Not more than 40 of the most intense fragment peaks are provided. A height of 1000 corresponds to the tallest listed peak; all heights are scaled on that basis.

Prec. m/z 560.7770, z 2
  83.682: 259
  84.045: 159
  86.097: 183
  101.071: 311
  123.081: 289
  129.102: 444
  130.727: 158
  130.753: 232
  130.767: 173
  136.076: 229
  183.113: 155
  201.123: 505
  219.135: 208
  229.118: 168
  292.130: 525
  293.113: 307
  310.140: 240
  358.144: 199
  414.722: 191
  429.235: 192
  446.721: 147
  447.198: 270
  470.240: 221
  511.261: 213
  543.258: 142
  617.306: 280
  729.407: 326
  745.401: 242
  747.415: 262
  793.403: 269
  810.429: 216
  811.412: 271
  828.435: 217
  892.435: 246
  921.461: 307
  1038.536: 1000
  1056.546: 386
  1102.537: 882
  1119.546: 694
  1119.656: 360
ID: EVM(ox)KGIHQY, almost certain, 99%
Calculated mass: 1119.5383 Da | Intensity explained: 49% | Bonds covered: 6 of 8 | Organism: Homo sapiens
Ions assigned:
  83.682: 259 "unassigned"
  84.045: 159 "imm(E-H2O)"
  86.097: 183 "imm(L/I)"
  101.071: 311 "imm(Q)"
  123.081: 289 "unassigned"
  129.102: 444 "unassigned"
  130.727: 158 "unassigned"
  130.753: 232 "unassigned"
  130.767: 173 "unassigned"
  136.076: 229 "imm(Y)"
  183.113: 155 "unassigned"
  201.123: 505 "a2+"
  219.135: 208 "unassigned"
  229.118: 168 "b2+"
  292.130: 525 "y2-H2O+"
  293.113: 307 "y2-NH3+"
  310.140: 240 "y2+"
  358.144: 199 "b3-H2O+"
  414.722: 191 "y7-CH4SO++"
  429.235: 192 "unassigned"
  446.721: 147 "y7++"
  447.198: 270 "y3+"
  470.240: 221 "b8++"
  511.261: 213 "unassigned"
  543.258: 142 "b5-H2O+"
  617.306: 280 "y5+"
  729.407: 326 "unassigned"
  745.401: 242 "y6+"
  747.415: 262 "b7-CH4SO+"
  793.403: 269 "b7-H2O+"
  810.429: 216 "unassigned"
  811.412: 271 "b7+"
  828.435: 217 "y7-CH4SO+"
  892.435: 246 "y7+"
  921.461: 307 "b8-H2O+"
  1038.536: 1000 "unassigned"
  1056.546: 386 "unassigned"
  1102.537: 882 "unassigned"
  1119.546: 694 "unassigned"
  1119.656: 360 "unassigned"

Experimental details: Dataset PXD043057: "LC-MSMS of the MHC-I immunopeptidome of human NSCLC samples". The biological source of the sample is Homo sapiens. Conditions of this sample: material: lung tumor tissue; clinical group: non-small cell lung carcinoma; extract: MHC class I immunoprecipitation (W6/32), eluted peptides. The samples were not digested with a protease. MS used: orbitrap.